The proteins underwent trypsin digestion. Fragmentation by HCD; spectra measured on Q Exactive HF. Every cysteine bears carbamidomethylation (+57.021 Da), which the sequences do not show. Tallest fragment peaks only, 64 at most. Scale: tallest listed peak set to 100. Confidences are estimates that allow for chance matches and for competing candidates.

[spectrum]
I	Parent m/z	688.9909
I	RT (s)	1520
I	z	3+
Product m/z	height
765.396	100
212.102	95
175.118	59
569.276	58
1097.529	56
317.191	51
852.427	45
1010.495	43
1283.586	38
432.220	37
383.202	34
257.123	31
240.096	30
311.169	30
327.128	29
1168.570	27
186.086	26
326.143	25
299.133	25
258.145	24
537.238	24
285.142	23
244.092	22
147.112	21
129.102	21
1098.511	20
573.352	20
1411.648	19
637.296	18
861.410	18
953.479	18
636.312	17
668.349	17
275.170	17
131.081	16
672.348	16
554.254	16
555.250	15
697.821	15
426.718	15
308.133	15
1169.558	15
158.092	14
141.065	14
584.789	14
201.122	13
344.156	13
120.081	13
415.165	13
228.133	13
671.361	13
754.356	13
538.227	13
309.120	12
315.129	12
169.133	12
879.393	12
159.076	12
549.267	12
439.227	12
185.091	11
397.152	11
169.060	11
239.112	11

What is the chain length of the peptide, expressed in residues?
21 residues in total.

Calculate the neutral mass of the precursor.
Neutral mass = 3 × (m/z − 1.00728) = 2063.951 Da.

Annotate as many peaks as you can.
131.081 [int(AS-28)]; 141.065 [int(AS-18)]; 158.092 [a2]; 159.076 [int(AS)]; 169.060 [b2-17]; 175.118 [y1]; 185.091 [int(SP)]; 186.086 [b2]; 212.102 [int(PN)]; 228.133 [int(VQ)]; 239.112 [b3-18]; 240.096 [b3-17]; 244.092 [int(QD)]; 257.123 [b3]; 285.142 [y5^2+]; 299.133 [int(SPN)]; 311.169 [int(PNV)]; 315.129 [int(QDA)]; 317.191 [y3]; 326.143 [b4-18]; 327.128 [b4-17]; 344.156 [b4]; 383.202 [y7^2+]; 426.718 [y8^2+]; 432.220 [y4]; 439.227 [int(PNVQ)]; 537.238 [b6-18]; 538.227 [b6-17]; 549.267 [y11^2+]; 554.254 [int(PNVQD)]; 555.250 [b6]; 569.276 [y5]; 584.789 [y12^2+]; 636.312 [b7-18]; 637.296 [b7-17]; 668.349 [y6]; 697.821 [y14-17^2+]; 765.396 [y7]; 852.427 [y8]; 861.410 [y17^2+]; 879.393 [b9-18]; 953.479 [y9]; 1010.495 [y10]; 1097.529 [y11]; 1168.570 [y12]; 1283.586 [y13]; 1411.648 [y14]

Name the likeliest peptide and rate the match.
QGASPNVQDASGTSPVHDAAR, 99%